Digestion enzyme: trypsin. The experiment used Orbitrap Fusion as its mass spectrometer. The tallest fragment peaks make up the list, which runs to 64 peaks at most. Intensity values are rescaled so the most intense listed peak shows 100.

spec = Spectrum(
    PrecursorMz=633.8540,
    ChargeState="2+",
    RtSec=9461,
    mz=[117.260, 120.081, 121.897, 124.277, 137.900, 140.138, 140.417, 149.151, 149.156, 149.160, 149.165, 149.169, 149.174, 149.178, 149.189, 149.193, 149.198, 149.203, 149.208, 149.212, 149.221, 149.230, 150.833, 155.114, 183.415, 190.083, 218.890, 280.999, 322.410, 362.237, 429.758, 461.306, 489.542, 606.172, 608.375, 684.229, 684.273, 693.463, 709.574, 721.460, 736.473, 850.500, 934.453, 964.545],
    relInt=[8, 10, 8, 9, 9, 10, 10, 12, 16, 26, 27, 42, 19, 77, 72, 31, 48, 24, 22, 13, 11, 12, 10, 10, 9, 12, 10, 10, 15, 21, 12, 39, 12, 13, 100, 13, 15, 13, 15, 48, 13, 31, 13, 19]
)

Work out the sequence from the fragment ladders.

The precursor has m/z 633.8540 and charge 2+, which gives a neutral mass of 1265.693 Da.

The b ions, taken from the N-terminus, build up from a proton (1.007):
b1 362.237: +361.230 = G with the terminal +304.21
b2 461.306: +99.069 = V
b3 608.375: +147.069 = F
b4 721.460: +113.085 = L/I
b5 850.500: +129.040 = E
b6 964.545: +114.045 = N
Whole peptide (MH+, less water) minus the last b ion: 284.15 = a gap consistent with F + H, or Q + R

Result: [TMTpro]-GVFLEN[gap 284.15], incomplete where a mass is shown. Each L may be isoleucine.

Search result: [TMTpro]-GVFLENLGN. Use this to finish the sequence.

- LGN: calculated 284.148, observed 284.15
The peptide's calculated mass is 1265.694 Da.

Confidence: 0.99
Peak identities: 608.375 = b3, 721.460 = b4, 461.306 = b2, 850.500 = b5, 362.237 = b1, 964.545 = b6, 693.463 = a4, 190.083 = y2, 120.081 = F immonium